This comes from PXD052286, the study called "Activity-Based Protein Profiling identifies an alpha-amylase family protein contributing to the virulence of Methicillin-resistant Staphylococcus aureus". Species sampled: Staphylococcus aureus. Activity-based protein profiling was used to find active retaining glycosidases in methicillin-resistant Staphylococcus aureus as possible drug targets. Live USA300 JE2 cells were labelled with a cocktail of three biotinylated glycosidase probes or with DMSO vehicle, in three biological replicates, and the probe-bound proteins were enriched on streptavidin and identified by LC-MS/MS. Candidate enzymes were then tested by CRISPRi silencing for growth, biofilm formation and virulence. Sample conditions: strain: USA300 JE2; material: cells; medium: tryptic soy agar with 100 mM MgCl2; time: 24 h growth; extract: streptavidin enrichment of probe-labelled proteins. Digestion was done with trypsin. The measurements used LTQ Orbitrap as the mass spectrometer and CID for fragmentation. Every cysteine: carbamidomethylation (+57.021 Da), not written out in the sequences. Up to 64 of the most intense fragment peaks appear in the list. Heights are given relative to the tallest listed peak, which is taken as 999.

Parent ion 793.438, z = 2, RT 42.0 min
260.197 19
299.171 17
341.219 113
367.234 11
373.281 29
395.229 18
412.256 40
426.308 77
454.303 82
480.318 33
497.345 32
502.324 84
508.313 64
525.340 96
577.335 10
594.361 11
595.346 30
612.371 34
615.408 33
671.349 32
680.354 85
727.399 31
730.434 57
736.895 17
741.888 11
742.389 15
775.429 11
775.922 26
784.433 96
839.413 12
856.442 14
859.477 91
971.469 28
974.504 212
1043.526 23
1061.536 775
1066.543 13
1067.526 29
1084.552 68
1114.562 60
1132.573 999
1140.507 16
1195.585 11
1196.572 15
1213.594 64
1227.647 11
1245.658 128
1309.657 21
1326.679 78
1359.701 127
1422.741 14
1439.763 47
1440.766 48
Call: LLNIASDEDIEILK
Chance of being right: 0.99
Molecular formula: C70H120N16O25
Explained intensity: 96%
Backbone bonds with an ion: 13 of 13
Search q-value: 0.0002
Protein's organism: Staphylococcus aureus
Observed mass: 1584.861 Da
Stretches of unproven order: none
Peak annotations:
260.197 → y2
373.281 → y3
502.324 → y4
615.408 → y5
730.434 → y6
859.477 → y7
974.504 → y8
1061.536 → y9
1132.573 → y10
1245.658 → y11
1359.701 → y12
680.354 → y12++
736.895 → y13++
341.219 → b3
454.303 → b4
525.340 → b5
612.371 → b6
727.399 → b7
856.442 → b8
971.469 → b9
1084.552 → b10
1213.594 → b11
1326.679 → b12
1439.763 → b13
1043.526 → y9-H2O
1114.562 → y10-H2O
1227.647 → y11-H2O
671.349 → y12-H2O++
508.313 → b5-NH3
594.361 → b6-H2O
595.346 → b6-NH3
839.413 → b8-NH3
1066.543 → b10-H2O
1067.526 → b10-NH3
1195.585 → b11-H2O
1196.572 → b11-NH3
1309.657 → b12-NH3
1422.741 → b13-NH3
426.308 → a4
497.345 → a5
784.433 → precursor-H2O++
299.171 → internal-NIA
412.256 → internal-LNIA
1440.766 → b13 isotope